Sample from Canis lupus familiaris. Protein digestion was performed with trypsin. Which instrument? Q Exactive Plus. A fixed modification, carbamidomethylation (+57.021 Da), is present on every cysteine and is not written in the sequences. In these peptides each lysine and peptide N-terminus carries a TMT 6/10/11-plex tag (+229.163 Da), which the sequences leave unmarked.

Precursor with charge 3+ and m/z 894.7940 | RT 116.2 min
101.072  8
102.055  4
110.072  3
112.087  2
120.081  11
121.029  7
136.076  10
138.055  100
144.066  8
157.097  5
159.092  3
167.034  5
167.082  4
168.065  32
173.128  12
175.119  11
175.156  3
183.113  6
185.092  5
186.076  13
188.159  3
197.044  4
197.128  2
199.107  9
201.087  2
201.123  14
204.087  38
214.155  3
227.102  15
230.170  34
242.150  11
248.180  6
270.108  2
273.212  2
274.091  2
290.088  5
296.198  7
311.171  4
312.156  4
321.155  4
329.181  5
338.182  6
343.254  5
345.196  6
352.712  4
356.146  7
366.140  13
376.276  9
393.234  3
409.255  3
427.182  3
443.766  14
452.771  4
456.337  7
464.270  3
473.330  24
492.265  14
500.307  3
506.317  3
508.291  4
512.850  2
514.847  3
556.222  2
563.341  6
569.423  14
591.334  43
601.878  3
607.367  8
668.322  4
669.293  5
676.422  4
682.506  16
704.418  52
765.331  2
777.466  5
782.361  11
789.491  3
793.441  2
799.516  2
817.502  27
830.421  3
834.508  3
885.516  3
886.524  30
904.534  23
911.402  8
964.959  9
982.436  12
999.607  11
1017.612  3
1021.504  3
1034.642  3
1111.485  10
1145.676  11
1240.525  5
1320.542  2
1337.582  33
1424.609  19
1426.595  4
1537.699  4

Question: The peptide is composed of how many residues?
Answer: It contains 21 residues.

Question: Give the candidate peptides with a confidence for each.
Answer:
- DFVLLSLQISPEEAENCGLYR | secure

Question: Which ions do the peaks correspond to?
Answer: imm. Q at 101.072, imm. E at 102.055, imm. R-17 at 112.087, imm. F at 120.081, imm. Y at 136.076, int. SP-28 at 157.097, int. SP-18 at 167.082, int. LS-28 at 173.128, y1 at 175.119, int. LS-18 at 183.113, int. SP at 185.092, int. PE-28 at 199.107, int. EA at 201.087, int. LS at 201.123, int. LQ-28 at 214.155, int. PE at 227.102, whole tag at 230.170, int. LQ at 242.150, int. SLQ-18 at 311.171, y2-17 at 321.155, int. SLQ at 329.181, y2 at 338.182, b1 at 345.196, int. PEE at 356.146, int. PEEA at 427.182, a2 at 464.270, b2 at 492.265, y4 at 508.291, int. PEEAE at 556.222, a3 at 563.341, b3 at 591.334, y5 at 668.322, y11^2 at 669.293, a4 at 676.422, b4 at 704.418, y6-17 at 765.331, y6 at 782.361, b5 at 817.502, b6-18 at 886.524, b6 at 904.534, y7 at 911.402, y8 at 982.436, b7-18 at 999.607, b7 at 1017.612, y9 at 1111.485, b8 at 1145.676, y10 at 1240.525, y11-17 at 1320.542, y11 at 1337.582, y12 at 1424.609, y13 at 1537.699

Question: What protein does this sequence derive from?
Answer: C4a anaphylatoxin (LOC481722, A0A8P0PB17), residues 234 to 254; the same sequence is also encoded elsewhere (other genes: 1).

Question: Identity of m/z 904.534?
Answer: The peak at m/z 904.534 is assigned to b6, which represents the first 6 residues (DFVLLS), charge 1+.